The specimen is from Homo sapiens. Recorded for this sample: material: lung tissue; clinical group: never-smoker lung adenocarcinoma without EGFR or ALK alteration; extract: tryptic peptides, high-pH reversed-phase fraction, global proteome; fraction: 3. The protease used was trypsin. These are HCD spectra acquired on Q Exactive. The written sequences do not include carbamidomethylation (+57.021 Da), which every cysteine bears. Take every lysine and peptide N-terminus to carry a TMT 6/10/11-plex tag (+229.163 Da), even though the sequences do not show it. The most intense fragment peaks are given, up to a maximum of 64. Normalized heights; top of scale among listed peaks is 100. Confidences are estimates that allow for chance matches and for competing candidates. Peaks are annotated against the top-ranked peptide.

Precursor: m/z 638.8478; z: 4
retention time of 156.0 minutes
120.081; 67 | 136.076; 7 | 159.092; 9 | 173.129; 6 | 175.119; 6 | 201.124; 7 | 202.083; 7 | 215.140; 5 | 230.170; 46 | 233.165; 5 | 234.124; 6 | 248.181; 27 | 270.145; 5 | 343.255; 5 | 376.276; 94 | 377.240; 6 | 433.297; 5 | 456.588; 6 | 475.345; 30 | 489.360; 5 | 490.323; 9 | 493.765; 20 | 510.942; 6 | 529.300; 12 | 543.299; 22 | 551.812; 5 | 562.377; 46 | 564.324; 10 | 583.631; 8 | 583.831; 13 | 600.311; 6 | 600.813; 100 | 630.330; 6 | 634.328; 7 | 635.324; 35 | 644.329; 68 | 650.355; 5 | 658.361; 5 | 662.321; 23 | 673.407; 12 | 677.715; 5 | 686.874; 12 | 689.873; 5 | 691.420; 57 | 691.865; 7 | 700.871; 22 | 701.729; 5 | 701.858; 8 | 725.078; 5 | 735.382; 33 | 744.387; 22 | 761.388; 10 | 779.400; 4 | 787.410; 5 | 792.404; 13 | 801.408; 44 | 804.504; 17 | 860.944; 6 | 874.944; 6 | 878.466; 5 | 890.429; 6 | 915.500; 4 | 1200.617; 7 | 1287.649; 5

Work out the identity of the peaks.
376.28 y1 +K | 475.35 y2 +V | 562.38 y3 +S | 691.42 y4 +E | 804.50 y5 +I | 493.77 b9++ | 543.30 b10++ +V | 1200.62 b11 +D | 600.81 b11++ | 1287.65 b12 +S | 644.33 b12++ | 700.87 b13++ +L | 744.39 b14++ +S | 801.41 b15++ +N | 874.94 b16++ +F | 673.41 y4-H2O | 635.32 b12-H2O++ | 691.87 b13-H2O++ | 735.38 b14-H2O++ | 792.40 b15-H2O++ | 173.13 SL-CO internal | 201.12 SL internal | 202.08 SN internal | 120.08 Imm-F | 230.17 tag ion

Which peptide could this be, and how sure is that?
GRPGSGTSGVDSLSNFIESVK
Conf.: very strong, 99%

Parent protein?
RNA-binding protein 12B (RBM12B, Q8IXT5), residues 94 to 114.